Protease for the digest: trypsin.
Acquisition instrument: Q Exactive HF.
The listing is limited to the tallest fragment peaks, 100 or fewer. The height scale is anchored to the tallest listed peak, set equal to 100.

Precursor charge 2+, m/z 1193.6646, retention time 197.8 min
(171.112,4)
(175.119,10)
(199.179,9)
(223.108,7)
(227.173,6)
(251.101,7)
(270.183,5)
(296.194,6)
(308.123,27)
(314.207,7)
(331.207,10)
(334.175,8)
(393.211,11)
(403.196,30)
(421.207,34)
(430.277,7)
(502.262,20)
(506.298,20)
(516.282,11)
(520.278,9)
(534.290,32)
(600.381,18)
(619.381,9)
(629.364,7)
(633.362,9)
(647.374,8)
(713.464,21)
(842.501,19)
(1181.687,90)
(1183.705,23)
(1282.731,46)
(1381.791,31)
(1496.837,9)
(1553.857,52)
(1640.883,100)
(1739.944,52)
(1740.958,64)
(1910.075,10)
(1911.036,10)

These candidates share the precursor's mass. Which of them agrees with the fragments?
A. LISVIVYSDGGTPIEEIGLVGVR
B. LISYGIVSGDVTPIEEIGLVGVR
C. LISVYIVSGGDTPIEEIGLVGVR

B = LISYGIVSGDVTPIEEIGLVGVR. b and y ions with a match: 10 for A, 18 for B and 10 for C.

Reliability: 0.99
Peak annotations: 171.112 -> int GI; 175.119 -> y(1); 199.179 -> a(2); 223.108 -> int SY-CO; 227.173 -> b(2); 251.101 -> int SY; 270.183 -> int GIV; 296.194 -> b(3)-H2O; 308.123 -> int SYG; 314.207 -> b(3); 331.207 -> y(3); 334.175 -> int YGI; 421.207 -> int ISYG; 430.277 -> y(4); 506.298 -> a(5); 516.282 -> b(5)-H2O; 534.290 -> b(5); 600.381 -> y(6); 619.381 -> a(6); 629.364 -> b(6)-H2O; 633.362 -> y(12)-NH3^2+; 647.374 -> b(6); 713.464 -> y(7); 842.501 -> y(8); 1181.687 -> y(11); 1282.731 -> y(12); 1381.791 -> y(13); 1496.837 -> y(14); 1553.857 -> y(15); 1640.883 -> y(16); 1739.944 -> y(17); 1740.958 -> y(17) M+1; 1910.075 -> y(19)